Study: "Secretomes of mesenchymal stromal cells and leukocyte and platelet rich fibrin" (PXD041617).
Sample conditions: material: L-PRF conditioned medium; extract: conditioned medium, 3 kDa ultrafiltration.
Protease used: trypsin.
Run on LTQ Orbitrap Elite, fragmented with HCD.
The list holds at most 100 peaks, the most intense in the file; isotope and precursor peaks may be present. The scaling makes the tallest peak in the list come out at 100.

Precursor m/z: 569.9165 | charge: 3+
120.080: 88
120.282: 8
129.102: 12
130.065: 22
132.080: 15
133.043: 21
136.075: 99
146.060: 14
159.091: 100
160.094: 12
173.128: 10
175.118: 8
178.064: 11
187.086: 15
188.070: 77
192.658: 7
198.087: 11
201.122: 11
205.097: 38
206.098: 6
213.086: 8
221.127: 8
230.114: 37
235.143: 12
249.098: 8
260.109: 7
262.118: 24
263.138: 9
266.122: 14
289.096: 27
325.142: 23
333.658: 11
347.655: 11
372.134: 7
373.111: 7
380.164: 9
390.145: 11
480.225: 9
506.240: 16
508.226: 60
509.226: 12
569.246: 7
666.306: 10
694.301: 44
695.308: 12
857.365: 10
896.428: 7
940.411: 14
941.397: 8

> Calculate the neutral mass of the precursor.
With 1.00728 as the proton mass, (m/z − 1.00728) × 3 = 1706.728 Da.

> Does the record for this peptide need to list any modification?
Modified: yes (carbamidomethylation on C9).

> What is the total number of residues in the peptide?
Length: 13 residues.

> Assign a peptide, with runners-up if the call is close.
1. HQNQWYTVC(+57.02)QTGW (0.99)

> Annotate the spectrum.
133.043 → imm C(cam)
136.075 → imm Y
159.091 → imm W
160.094 → imm W isotope
173.128 → int(TV-CO)
187.086 → y1-H2O
201.122 → int(TV)
205.097 → y1
206.098 → y1 isotope
230.114 → int(QT)
249.098 → b2-NH3
262.118 → y2
266.122 → b2
289.096 → int(C(+57.02)Q)
347.655 → b5++
372.134 → int(C(+57.02)QT-H2O)
380.164 → b3
390.145 → int(C(+57.02)QT)
508.226 → b4
509.226 → b4 isotope
666.306 → a5
694.301 → b5
695.308 → b5 isotope
857.365 → b6
940.411 → b7-H2O
941.397 → b7-NH3

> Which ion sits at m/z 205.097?
At m/z 205.097 the ion is y1, which denotes the last residue (W), charge 1+.

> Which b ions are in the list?
b2, b3, b4, b5 and b6.

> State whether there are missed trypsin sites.
None.